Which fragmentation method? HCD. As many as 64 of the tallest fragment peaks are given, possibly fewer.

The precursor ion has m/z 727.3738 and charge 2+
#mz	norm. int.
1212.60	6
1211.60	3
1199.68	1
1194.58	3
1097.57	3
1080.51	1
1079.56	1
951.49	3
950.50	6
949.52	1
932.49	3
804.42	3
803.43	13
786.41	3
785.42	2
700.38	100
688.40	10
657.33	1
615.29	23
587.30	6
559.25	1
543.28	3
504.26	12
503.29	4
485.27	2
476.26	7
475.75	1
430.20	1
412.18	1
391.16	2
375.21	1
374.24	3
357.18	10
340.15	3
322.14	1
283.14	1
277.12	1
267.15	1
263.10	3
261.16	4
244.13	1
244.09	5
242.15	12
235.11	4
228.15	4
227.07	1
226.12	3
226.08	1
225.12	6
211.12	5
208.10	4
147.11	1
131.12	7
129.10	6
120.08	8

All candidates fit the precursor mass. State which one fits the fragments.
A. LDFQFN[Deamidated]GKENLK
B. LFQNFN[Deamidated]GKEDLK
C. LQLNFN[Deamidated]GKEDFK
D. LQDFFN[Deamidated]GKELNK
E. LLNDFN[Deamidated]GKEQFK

The answer is D.

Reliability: 99%
Assignments: 120.08 (F immonium) | 129.10 (y1-H2O) | 147.11 (y1) | 225.12 (b2-NH3) | 242.15 (b2) | 244.13 (y2-NH3) | 261.16 (y2) | 340.15 (b3-NH3) | 357.18 (b3) | 374.24 (y3) | 391.16 (int(QDF)) | 430.20 (int(N[Deamidated]GKE)) | 475.75 (y8^2+) | 485.27 (y4-H2O) | 503.29 (y4) | 688.40 (y6) | 785.42 (y7-H2O) | 786.41 (y7-NH3) | 803.43 (y7) | 932.49 (y8-H2O) | 950.50 (y8) | 1079.56 (y9-H2O) | 1080.51 (b9) | 1097.57 (y9) | 1194.58 (y10-H2O) | 1212.60 (y10)